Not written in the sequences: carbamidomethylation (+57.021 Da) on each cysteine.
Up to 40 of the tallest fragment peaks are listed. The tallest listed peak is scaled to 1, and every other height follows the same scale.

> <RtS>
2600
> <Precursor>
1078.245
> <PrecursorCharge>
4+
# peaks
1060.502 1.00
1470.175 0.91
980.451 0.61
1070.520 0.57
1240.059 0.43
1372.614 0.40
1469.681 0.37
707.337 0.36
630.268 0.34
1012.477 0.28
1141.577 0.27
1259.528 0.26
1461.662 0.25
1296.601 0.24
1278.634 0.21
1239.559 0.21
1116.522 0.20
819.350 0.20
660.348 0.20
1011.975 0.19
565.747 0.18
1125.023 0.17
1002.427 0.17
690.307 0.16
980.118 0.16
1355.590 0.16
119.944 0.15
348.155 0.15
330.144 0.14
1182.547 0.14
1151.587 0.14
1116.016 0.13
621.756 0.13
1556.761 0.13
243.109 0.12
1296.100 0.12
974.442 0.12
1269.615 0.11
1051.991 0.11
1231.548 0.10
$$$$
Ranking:
  [Acetyl]-MNQTDKNQQEIPSYLNDEPPEGSMKDHPQQQPGMLSR (90%)
Modifications: acetylation on the N-terminus; Elemental formula: C179H281N53O65S3; Theoretical neutral mass: 4308.9474 Da; Bonds covered: 12 of 36; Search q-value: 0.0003; Source protein: Transmembrane protein 263 (TMEM263, Q8WUH6); Protein positions: 1-37; Neutral mass: 4308.951 Da; Stretches of unproven order: M1-Q8, P12-Y14, N16-D17, P20-D26, P28-Q31, P32-R37
Fragment assignments:
  243.109 NQ internal
  330.144 PSY-H2O internal
  348.155 PSY internal
  565.747 b9²⁺
  621.756 b10-NH3²⁺
  630.268 b10²⁺
  660.348 y6
  690.307 PSYLND internal
  707.337 y19³⁺
  980.118 y26³⁺
  1002.427 b8
  1011.975 y18²⁺
  1012.477 y18²⁺+i
  1051.991 y19-NH3²⁺
  1060.502 y19²⁺
  1116.016 y20-H2O²⁺
  1116.522 y20-H2O²⁺+i
  1125.023 y20²⁺
  1141.577 y10
  1239.559 y22²⁺
  1240.059 y22²⁺+i
  1259.528 b10
  1278.634 y11
  1296.100 y23²⁺
  1296.601 y23²⁺+i
  1355.590 b11-NH3
  1372.614 b11

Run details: Taxonomy: Homo sapiens. The protein sample was treated with trypsin for digestion. The mass spectrometer used was Q Exactive, with HCD as the fragmentation method.